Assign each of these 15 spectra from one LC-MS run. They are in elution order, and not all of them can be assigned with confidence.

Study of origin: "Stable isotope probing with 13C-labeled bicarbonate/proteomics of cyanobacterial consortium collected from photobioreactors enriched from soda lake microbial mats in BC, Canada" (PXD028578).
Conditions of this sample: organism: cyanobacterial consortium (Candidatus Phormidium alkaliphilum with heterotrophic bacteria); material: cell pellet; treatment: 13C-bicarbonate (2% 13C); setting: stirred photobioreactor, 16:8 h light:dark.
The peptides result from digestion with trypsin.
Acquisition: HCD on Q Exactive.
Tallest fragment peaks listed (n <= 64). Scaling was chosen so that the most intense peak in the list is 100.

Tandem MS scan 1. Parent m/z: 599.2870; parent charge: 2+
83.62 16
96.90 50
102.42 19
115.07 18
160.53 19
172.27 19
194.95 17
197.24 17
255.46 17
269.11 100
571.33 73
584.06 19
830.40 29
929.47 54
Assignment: MHVSPSEGTPR (60%); or another sequence or form (40%)
Observed mass: 1196.559 Da
Peak labels:
b2	269.11
y8	830.40
y9	929.47

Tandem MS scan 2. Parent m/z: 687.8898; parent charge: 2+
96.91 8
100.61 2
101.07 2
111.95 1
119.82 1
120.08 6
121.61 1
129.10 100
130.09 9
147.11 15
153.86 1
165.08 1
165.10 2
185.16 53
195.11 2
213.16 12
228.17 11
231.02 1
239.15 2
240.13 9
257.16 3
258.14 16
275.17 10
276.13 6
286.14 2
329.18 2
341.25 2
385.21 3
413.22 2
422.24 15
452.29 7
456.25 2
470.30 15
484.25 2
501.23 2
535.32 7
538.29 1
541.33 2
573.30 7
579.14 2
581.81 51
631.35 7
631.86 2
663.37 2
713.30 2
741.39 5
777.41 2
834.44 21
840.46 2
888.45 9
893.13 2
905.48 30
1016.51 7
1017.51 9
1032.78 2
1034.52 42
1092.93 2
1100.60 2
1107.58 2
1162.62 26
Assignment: IVKEAGNQLFQK (99%)
Error: -1.2 ppm; Bonds covered: 11 of 11; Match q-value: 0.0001; Observed mass: 1373.765 Da
Peak labels:
imm(Q)	101.07
imm(F)	120.08
y1-H2O	129.10
y1-NH3	130.09
y1	147.11
a2	185.16
b2	213.16
int. VK	228.17
y2-H2O	257.16
y2-NH3	258.14
y2	275.17
int. FQ	276.13
b3	341.25
int. GNQL	413.22
y3	422.24
b4-H2O	452.29
b4	470.30
y4	535.32
b5	541.33
y10-NH3^2	573.30
y10^2	581.81
y11^2	631.35
y5	663.37
y6	777.41
y7	834.44
b8	840.46
y8-NH3	888.45
y8	905.48
y9-H2O	1016.51
y9-NH3	1017.51
y9	1034.52
b10	1100.60
y10	1162.62

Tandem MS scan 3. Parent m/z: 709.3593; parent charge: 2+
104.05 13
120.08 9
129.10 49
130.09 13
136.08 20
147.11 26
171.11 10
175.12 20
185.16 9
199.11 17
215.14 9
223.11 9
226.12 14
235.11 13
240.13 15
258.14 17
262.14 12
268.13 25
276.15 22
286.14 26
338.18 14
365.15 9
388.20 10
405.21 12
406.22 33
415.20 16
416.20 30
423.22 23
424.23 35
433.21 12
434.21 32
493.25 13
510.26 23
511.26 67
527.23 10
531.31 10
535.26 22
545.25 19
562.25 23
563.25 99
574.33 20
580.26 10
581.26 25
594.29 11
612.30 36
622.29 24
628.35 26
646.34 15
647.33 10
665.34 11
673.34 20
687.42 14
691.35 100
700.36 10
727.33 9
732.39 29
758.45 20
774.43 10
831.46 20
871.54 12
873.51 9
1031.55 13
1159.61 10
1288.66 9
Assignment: YSMYVKDGVIDK (90%)
Error: +5.7 ppm; Bonds covered: 6 of 11; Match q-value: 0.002; Observed mass: 1416.704 Da
Peak labels:
imm(M)	104.05
y1-H2O	129.10
y1-NH3	130.09
imm(Y)	136.08
y1	147.11
a2	223.11
y2	262.14
y5	531.31
y6	646.34
parent-H2O^2	700.36
y7	774.43
y8	873.51

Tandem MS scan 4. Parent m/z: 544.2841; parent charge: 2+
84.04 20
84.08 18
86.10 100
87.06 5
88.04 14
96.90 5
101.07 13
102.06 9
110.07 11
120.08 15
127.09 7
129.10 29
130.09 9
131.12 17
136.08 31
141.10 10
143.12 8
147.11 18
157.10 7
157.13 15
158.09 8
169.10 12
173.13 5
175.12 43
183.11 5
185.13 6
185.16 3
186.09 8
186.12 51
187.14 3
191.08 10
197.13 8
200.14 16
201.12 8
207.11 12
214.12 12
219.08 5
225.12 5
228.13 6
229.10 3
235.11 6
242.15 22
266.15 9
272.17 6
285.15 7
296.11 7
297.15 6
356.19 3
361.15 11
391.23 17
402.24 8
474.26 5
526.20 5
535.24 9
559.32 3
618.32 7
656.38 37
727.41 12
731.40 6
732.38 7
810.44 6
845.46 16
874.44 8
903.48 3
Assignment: NVM[Oxidation]APPAPFK (99%)
Error: +0.4 ppm; Bonds covered: 6 of 9; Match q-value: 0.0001; Observed mass: 1086.554 Da
Peak labels:
imm(K-NH3)	84.08
a1	87.06
imm(F)	120.08
y1-H2O	129.10
y1-NH3	130.09
y1	147.11
a2	186.12
b2	214.12
int. APP	266.15
b3-CH4SO	297.15
b3	361.15
y3	391.23
y5	559.32
y6	656.38
y7	727.41
y8-CH4SO	810.44
y8	874.44

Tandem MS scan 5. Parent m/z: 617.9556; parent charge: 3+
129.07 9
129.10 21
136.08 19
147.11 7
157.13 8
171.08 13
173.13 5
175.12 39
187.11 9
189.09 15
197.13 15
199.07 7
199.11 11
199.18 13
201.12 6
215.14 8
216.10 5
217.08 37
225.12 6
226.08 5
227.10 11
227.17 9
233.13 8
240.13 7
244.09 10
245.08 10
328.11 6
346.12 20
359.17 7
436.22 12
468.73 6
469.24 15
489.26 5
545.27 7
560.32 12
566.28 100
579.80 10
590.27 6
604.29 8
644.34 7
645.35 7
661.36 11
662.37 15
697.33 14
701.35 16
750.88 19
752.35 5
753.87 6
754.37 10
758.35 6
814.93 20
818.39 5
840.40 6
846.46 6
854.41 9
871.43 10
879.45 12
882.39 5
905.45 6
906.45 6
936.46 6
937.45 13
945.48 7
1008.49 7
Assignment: TDELFDPYPEEANRR (99%)
Error: +0.8 ppm; Bonds covered: 6 of 14; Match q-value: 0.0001; Observed mass: 1850.845 Da
Peak labels:
imm(Y)	136.08
y1	175.12
a2	189.09
b2-H2O	199.07
int. PE-CO	199.11
b2	217.08
int. PE	227.10
int. DE	245.08
b3-H2O	328.11
b3	346.12
y7^2	436.22
y9^2	566.28
y11^2	697.33
y12^2	753.87
y12^2 iso1	754.37
y13^2	818.39
y7-NH3	854.41
y7	871.43

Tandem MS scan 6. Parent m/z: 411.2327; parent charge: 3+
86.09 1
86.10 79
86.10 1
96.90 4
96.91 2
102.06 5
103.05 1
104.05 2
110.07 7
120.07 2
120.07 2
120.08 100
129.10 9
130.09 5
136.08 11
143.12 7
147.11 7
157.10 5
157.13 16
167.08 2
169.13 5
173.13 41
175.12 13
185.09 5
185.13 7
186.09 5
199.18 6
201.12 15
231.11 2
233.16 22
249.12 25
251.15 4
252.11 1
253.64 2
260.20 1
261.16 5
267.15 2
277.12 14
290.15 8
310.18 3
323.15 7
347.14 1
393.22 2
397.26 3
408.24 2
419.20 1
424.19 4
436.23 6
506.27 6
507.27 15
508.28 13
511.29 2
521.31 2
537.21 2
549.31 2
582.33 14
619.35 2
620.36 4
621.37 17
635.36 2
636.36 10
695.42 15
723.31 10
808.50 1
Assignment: FEFIIANHIK (99%)
Error: +0.1 ppm; Bonds covered: 8 of 9; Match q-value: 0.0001; Observed mass: 1230.676 Da
Peak labels:
imm(L/I)	86.10
imm(E)	102.06
imm(H)	110.07
imm(F)	120.08
y1-H2O	129.10
y1-NH3	130.09
y1	147.11
int. IA-CO	157.13
int. IA	185.13
int. FI-CO	233.16
a2	249.12
int. HI	251.15
int. NH	252.11
y2	260.20
int. FI	261.16
b2	277.12
int. ANH	323.15
y3	397.26
b3	424.19
int. IANH	436.23
y4	511.29
y5	582.33
y6	695.42
y7	808.50

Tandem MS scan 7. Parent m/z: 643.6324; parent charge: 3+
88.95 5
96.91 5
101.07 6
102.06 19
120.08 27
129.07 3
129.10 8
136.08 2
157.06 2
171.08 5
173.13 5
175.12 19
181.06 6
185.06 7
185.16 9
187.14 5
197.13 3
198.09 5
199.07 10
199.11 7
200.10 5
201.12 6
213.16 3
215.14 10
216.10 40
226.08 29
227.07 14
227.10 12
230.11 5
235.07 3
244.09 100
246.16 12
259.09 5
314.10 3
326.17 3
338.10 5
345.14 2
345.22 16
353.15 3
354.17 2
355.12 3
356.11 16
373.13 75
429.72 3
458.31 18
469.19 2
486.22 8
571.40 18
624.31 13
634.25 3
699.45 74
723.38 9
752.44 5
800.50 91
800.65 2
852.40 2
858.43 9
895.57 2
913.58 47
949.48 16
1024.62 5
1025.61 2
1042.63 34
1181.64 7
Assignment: SM[Oxidation]AEAQAQFPEVGFTGSR (90%)
Error: +1.0 ppm; Bonds covered: 6 of 17; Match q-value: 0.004; Observed mass: 1927.875 Da
Peak labels:
imm(Q)	101.07
imm(E)	102.06
imm(F)	120.08
b2-CH4SO	171.08
y1	175.12
b2	235.07
y6	624.31
b6	634.25
y7	723.38
y9	949.48

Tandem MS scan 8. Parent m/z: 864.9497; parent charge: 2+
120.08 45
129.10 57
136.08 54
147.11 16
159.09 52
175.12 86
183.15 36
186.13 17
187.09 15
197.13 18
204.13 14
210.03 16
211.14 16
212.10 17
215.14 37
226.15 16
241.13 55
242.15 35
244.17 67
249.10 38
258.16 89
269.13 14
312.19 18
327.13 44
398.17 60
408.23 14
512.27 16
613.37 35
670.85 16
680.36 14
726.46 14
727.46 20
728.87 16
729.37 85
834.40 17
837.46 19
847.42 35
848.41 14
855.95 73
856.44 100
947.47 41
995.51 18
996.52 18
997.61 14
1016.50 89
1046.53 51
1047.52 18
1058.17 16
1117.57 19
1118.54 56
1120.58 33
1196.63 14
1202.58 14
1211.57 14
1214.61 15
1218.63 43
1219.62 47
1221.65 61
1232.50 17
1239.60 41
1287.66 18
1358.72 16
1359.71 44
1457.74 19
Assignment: EIQHTDLAYQLLER (90%)
Error: +0.3 ppm; Bonds covered: 4 of 13; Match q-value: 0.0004; Observed mass: 1727.885 Da
Peak labels:
imm(Y)	136.08
y1	175.12
a2	215.14
y11-H2O^2	670.85
parent-H2O^2	855.95
parent-NH3^2	856.44
y9	1120.58
y10	1221.65
y11	1358.72

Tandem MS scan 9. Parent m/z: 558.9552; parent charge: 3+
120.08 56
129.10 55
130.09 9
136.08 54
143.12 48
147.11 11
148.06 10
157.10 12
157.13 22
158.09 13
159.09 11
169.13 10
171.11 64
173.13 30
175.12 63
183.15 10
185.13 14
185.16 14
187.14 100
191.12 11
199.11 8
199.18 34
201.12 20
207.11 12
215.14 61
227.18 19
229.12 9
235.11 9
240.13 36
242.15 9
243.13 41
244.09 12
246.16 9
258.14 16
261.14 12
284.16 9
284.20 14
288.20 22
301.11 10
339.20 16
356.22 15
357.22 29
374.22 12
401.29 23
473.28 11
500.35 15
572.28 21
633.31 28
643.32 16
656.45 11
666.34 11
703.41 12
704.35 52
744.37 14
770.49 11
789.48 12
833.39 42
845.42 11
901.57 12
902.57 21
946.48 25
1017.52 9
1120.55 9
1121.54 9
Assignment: GVTVPTGFATTAYAYR (99%)
Error: +1.5 ppm; Bonds covered: 8 of 15; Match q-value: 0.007; Observed mass: 1673.844 Da
Peak labels:
imm(F)	120.08
a2	129.10
imm(Y)	136.08
b2	157.10
y1-NH3	158.09
y1	175.12
b3-H2O	240.13
b3	258.14
b4-H2O	339.20
y4	572.28
y5	643.32
y6	744.37
y7	845.42
y10	1120.55
y10 iso1	1121.54

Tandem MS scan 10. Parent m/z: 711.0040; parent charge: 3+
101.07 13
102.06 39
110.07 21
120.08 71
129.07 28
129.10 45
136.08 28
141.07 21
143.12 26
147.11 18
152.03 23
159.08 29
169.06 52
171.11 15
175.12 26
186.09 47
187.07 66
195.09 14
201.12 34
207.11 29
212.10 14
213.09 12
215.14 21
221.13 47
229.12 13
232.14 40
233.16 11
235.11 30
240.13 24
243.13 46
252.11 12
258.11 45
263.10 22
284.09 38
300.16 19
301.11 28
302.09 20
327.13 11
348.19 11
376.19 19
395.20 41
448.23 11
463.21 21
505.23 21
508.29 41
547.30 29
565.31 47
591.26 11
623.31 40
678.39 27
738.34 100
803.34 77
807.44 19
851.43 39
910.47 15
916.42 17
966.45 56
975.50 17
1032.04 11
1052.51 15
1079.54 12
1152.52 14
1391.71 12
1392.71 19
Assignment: GHGLTVLEGDGEDIDDLYGR (99%)
Error: +1.7 ppm; Bonds covered: 14 of 19; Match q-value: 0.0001; Observed mass: 2129.990 Da
Peak labels:
imm(E)	102.06
imm(H)	110.07
imm(Y)	136.08
y1	175.12
b2	195.09
y2	232.14
b3	252.11
int. LEG	300.16
y3	395.20
b5-H2O	448.23
y4	508.29
b6-H2O	547.30
b6	565.31
y5	623.31
b7	678.39
y6	738.34
b8	807.44
y7	851.43
y8	966.45
y10	1152.52

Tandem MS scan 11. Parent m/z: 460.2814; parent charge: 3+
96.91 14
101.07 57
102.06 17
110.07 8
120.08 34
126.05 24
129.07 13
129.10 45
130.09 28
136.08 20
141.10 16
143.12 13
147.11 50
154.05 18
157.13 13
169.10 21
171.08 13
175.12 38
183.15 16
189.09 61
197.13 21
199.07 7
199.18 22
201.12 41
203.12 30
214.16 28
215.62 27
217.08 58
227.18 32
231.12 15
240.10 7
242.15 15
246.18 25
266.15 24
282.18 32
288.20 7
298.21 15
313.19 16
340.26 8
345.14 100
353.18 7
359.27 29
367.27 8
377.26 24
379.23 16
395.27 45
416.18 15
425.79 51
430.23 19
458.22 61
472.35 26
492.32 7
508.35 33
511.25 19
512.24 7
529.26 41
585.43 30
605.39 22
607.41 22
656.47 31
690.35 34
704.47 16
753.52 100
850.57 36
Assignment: SEQIAPPALLLVK (99%)
Error: -0.6 ppm; Bonds covered: 11 of 12; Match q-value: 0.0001; Observed mass: 1377.822 Da
Peak labels:
imm(Q)	101.07
imm(E)	102.06
y1-H2O	129.10
y1-NH3	130.09
int. AP-CO	141.10
y1	147.11
int. AP	169.10
a2	189.09
b2-H2O	199.07
int. LL-CO	199.18
int. QI-CO	214.16
b2	217.08
int. LL	227.18
int. QI	242.15
y2	246.18
int. APP	266.15
int. IAP	282.18
int. ALL	298.21
int. QIA	313.19
int. LLL	340.26
b3	345.14
y3	359.27
y7^2	377.26
int. IAPP	379.23
int. PALL	395.27
y8^2	425.79
a4	430.23
b4	458.22
y4	472.35
int. PPALL	492.32
int. PALLL	508.35
b5-H2O	511.25
b5-NH3	512.24
b5	529.26
y5	585.43
y6	656.47
y7	753.52
y8	850.57

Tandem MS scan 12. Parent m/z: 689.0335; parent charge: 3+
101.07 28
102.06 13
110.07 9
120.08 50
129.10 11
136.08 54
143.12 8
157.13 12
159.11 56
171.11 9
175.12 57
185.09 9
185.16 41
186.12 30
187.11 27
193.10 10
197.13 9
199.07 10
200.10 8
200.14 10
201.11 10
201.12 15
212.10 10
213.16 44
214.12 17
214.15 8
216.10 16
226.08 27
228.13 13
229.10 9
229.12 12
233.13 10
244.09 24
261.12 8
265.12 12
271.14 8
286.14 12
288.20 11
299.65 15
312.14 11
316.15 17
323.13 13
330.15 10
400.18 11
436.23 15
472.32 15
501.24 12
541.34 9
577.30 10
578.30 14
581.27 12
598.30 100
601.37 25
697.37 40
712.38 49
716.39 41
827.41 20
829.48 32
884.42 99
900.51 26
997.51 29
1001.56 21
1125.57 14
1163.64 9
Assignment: VLINTPSSQGAIGDLYNFR (90%)
Error: +7.1 ppm; Bonds covered: 7 of 18; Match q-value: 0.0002; Observed mass: 2064.079 Da
Peak labels:
imm(Q)	101.07
imm(F)	120.08
imm(Y)	136.08
y1	175.12
a2	185.16
b2	213.16
int. TPS	286.14
int. NTPS	400.18
y3	436.23
y5	712.38
y6	827.41
y7	884.42
y10	1125.57
b12-H2O	1163.64

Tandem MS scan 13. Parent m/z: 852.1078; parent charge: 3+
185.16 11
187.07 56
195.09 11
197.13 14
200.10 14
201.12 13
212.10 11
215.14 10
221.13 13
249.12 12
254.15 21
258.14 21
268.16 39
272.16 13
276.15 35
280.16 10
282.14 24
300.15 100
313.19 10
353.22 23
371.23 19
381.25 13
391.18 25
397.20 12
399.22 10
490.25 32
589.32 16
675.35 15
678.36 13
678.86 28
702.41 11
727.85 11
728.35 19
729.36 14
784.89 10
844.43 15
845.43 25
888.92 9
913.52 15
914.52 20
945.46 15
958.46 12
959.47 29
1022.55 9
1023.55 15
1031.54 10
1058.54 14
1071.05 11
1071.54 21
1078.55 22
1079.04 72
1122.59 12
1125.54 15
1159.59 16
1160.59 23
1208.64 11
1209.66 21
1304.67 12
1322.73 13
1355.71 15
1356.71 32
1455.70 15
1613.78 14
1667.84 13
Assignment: EGLVPAVLYGHDGTNSLELVVDEK (90%)
Error: +2.1 ppm; Bonds covered: 8 of 23; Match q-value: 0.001; Observed mass: 2553.302 Da
Peak labels:
b2	187.07
y2-H2O	258.14
int. VPA	268.16
a3	272.16
y2	276.15
b3-H2O	282.14
b3	300.15
a4	371.23
y3	391.18
b4	399.22
y4	490.25
y5	589.32
y6	702.41
y20^2	1078.55

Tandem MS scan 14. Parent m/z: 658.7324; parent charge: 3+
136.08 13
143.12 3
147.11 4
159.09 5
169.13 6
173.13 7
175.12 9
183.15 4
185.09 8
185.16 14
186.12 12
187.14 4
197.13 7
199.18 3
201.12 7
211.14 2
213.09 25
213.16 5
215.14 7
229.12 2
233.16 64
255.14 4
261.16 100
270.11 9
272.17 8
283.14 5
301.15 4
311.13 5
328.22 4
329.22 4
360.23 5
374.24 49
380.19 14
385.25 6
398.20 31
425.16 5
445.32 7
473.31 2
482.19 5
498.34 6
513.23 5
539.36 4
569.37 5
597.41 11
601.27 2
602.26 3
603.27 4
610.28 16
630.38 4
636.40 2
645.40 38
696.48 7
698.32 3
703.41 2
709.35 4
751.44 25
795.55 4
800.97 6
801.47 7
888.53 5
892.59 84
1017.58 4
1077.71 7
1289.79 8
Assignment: LFLVPDPEGKPVVVVLPR (90%)
Error: +2.0 ppm; Bonds covered: 7 of 17; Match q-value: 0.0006; Observed mass: 1973.175 Da
Peak labels:
int. VP-CO	169.13
y1	175.12
int. LP-CO	183.15
int. PD-CO	185.09
int. LV-CO	185.16
int. GK	186.12
int. VP	197.13
int. LP	211.14
int. PD	213.09
int. LV	213.16
a2	233.16
y2-NH3	255.14
b2	261.16
y2	272.17
int. FLV	360.23
b3	374.24
y3	385.25
a4	445.32
b4	473.31
y12-H2O^2	636.40
y12^2	645.40
y14^2	751.44
y15^2	800.97
y15^2 iso1	801.47
y12	1289.79

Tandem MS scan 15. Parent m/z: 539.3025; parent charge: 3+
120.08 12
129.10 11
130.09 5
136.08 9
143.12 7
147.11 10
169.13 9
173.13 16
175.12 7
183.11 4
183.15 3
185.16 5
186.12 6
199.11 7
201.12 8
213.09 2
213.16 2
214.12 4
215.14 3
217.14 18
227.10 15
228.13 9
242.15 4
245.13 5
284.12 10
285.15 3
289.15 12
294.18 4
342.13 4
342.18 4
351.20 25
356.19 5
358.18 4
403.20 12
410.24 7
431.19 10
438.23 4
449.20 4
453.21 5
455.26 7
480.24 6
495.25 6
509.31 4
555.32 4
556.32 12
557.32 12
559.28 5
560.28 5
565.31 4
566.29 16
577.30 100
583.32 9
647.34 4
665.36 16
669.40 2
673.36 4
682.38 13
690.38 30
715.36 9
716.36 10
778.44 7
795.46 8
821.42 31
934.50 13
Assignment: AGLNVGAVLMLPEGFK (99%)
Error: +3.3 ppm; Bonds covered: 12 of 15; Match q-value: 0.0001; Observed mass: 1614.886 Da
Peak labels:
imm(F)	120.08
y1-H2O	129.10
y1-NH3	130.09
y1	147.11
int. VL-CO	185.16
int. NV-CO	186.12
int. PE-CO	199.11
int. VL	213.16
int. NV	214.12
int. LM-CO	217.14
int. PE	227.10
int. LN	228.13
b3	242.15
int. LM	245.13
int. PEG	284.12
int. GLN	285.15
y5^2	289.15
y2	294.18
int. NVGA	342.18
y3	351.20
b4	356.19
int. PEGF	431.19
b5-NH3	438.23
b5	455.26
y4	480.24
b6-NH3	495.25
a7	555.32
y5-H2O	559.28
b7-H2O	565.31
b7-NH3	566.29
y5	577.30
b7	583.32
b8-NH3	665.36
b8	682.38
y6	690.38
b9-NH3	778.44
b9	795.46
y7	821.42
y8	934.50